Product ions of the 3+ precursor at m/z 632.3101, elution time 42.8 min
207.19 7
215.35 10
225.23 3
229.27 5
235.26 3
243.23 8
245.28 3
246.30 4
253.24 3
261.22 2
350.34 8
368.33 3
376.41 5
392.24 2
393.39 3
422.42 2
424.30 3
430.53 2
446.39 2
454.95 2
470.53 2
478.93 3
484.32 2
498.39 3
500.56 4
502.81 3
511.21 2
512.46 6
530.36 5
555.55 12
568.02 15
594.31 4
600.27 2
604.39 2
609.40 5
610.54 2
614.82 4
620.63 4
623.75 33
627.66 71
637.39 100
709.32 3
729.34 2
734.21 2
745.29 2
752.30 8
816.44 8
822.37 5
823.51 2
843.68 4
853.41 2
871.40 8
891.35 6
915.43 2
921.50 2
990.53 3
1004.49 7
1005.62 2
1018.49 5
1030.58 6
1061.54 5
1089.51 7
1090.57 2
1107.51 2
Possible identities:
1) HSFQMNQTVLDGLYGGK | 90%
Modified residues: none
Monoisotopic mass: 1893.9043 Da
Bonds covered: 7 of 16
Source protein: 3-methyl-2-oxobutanoate hydroxymethyltransferase (panB, P52996)
Protein positions: 261-277
Precursor neutral mass: 1893.908 Da
Residues whose order the peaks leave open: H1-S2, F3-N6, Q7-T8, G12-L13, Y14-K17
Peak assignments: 225.23 [b2]; 424.30 [y4]; 594.31 [y6]; 623.75 [y12-H2O^2]; 709.32 [y7]; 745.29 [b6]; 822.37 [y8]; 823.51 [y8 13C]; 871.40 [y16-NH3^2]; 921.50 [y9]

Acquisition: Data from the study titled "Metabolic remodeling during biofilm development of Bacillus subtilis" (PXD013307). The sample originates from Bacillus subtilis subsp. subtilis NCIB 3610 = ATCC 6051 = DSM 10. The protease used was trypsin. Fragmentation was done with HCD. Expect fragment mass errors of up to 0.5 m/z.